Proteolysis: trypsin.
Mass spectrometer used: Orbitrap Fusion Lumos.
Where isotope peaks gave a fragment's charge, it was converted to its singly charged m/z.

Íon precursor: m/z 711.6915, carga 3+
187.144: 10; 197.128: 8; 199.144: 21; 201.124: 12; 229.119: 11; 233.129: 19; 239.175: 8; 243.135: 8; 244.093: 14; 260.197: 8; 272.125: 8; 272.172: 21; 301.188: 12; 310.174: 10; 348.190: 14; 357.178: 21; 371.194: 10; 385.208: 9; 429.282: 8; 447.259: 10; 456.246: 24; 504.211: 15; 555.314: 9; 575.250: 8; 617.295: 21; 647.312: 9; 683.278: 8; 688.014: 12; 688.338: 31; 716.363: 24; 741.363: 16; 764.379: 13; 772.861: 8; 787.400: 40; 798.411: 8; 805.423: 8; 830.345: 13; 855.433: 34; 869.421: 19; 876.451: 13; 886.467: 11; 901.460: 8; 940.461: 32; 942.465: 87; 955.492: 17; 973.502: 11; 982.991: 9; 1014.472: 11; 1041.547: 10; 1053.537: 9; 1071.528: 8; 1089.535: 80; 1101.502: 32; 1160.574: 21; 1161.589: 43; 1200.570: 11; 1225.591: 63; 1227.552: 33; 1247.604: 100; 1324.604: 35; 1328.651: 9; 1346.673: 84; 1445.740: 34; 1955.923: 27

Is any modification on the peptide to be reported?
No.

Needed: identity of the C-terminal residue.
K = lysine.

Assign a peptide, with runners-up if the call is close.
  APYGGELVVSAFSGSHQDAIK - 99%

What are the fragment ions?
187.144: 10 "unknown"; 197.128: 8 "unknown"; 199.144: 21 "int. VV"; 201.124: 12 "unknown"; 229.119: 11 "unknown"; 233.129: 19 "unknown"; 239.175: 8 "unknown"; 243.135: 8 "int. EL"; 244.093: 14 "int. QD"; 260.197: 8 "y2"; 272.125: 8 "unknown"; 272.172: 21 "unknown"; 301.188: 12 "unknown"; 310.174: 10 "unknown"; 348.190: 14 "unknown"; 357.178: 21 "int. GGEL"; 371.194: 10 "unknown"; 385.208: 9 "unknown"; 429.282: 8 "unknown"; 447.259: 10 "unknown"; 456.246: 24 "unknown"; 504.211: 15 "int. PYGGE"; 555.314: 9 "unknown"; 575.250: 8 "b6"; 617.295: 21 "int. PYGGEL"; 647.312: 9 "unknown"; 683.278: 8 "unknown"; 688.014: 12 "y20^3"; 688.338: 31 "b7"; 716.363: 24 "unknown"; 741.363: 16 "unknown"; 764.379: 13 "unknown"; 772.861: 8 "unknown"; 787.400: 40 "b8"; 798.411: 8 "y7"; 805.423: 8 "unknown"; 830.345: 13 "unknown"; 855.433: 34 "y8"; 869.421: 19 "unknown"; 876.451: 13 "unknown"; 886.467: 11 "b9"; 901.460: 8 "y18^2"; 940.461: 32 "unknown"; 942.465: 87 "y9"; 955.492: 17 "b10-18"; 973.502: 11 "b10"; 982.991: 9 "y19^2"; 1014.472: 11 "unknown"; 1041.547: 10 "unknown"; 1053.537: 9 "unknown"; 1071.528: 8 "y10-18"; 1089.535: 80 "y10"; 1101.502: 32 "unknown"; 1160.574: 21 "y11"; 1161.589: 43 "unknown"; 1200.570: 11 "unknown"; 1225.591: 63 "unknown"; 1227.552: 33 "unknown"; 1247.604: 100 "y12"; 1324.604: 35 "unknown"; 1328.651: 9 "y13-18"; 1346.673: 84 "y13"; 1445.740: 34 "y14"; 1955.923: 27 "unknown"